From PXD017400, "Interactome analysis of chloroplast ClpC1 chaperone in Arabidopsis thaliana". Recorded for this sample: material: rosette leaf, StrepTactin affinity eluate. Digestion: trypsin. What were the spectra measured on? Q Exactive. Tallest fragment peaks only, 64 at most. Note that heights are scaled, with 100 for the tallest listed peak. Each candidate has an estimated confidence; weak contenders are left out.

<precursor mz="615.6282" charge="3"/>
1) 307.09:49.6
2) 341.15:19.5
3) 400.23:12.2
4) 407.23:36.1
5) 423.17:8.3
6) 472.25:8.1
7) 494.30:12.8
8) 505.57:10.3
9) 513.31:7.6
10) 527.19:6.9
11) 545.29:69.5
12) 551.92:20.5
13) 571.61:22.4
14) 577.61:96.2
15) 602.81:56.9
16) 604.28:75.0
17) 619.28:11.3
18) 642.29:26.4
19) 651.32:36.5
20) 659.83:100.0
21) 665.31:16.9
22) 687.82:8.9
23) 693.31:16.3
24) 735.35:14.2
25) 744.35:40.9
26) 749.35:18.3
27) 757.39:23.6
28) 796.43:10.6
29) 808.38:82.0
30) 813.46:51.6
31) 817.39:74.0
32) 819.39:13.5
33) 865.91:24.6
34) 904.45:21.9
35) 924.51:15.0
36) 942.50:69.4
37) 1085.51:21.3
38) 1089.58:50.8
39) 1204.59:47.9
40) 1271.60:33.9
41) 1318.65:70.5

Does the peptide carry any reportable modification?
Negative.

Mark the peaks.
494.30 -> y4 | 813.46 -> y6 | 407.23 -> y6++ | 942.50 -> y7 | 1089.58 -> y8 | 545.29 -> y8++ | 1204.59 -> y9 | 602.81 -> y9++ | 1318.65 -> y10 | 659.83 -> y10++ | 817.39 -> y12++ | 865.91 -> y13++ | 577.61 -> y13+++ | 341.15 -> b3 | 796.43 -> y6-NH3 | 924.51 -> y7-H2O | 651.32 -> y10-NH3++ | 744.35 -> y11-NH3++ | 808.38 -> y12-H2O++

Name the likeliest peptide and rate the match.
NPEWNDFEYRFISK
Probability correct: 0.99
Other possibilities: none